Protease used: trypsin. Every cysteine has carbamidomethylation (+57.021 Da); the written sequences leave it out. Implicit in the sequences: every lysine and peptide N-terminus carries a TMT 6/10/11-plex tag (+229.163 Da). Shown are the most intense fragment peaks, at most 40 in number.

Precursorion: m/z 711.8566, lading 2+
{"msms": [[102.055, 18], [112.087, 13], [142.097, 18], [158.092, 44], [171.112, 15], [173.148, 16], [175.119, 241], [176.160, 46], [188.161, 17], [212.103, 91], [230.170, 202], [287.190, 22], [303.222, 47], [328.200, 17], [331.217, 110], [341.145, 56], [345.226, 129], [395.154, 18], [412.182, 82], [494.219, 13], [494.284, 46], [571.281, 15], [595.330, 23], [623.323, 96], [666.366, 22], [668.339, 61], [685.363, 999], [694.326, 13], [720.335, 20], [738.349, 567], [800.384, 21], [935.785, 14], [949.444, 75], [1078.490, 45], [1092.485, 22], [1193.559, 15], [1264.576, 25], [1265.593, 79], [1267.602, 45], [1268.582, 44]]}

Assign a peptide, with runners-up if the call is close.
TYEDPNEAVR [99%]

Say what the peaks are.
y6 685.363; b4 738.349; y1 175.119; whole tag 230.170; y3 345.226; b1 331.217; b3 623.323; internal PN 212.103; internal PNEA 412.182; b6 949.444; y6-17 668.339; internal PNE 341.145; a1 303.222; b2 494.284; b7 1078.490; y1-17 158.092; a3 595.330; y9 1092.485; y7 800.384; b4-18 720.335; imm E 102.055; y3-17 328.200; y5-17 571.281; internal AV 171.112; imm R-17 112.087

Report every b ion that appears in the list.
b1, b2, b3, b4, b6 and b7.

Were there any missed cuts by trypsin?
It has none.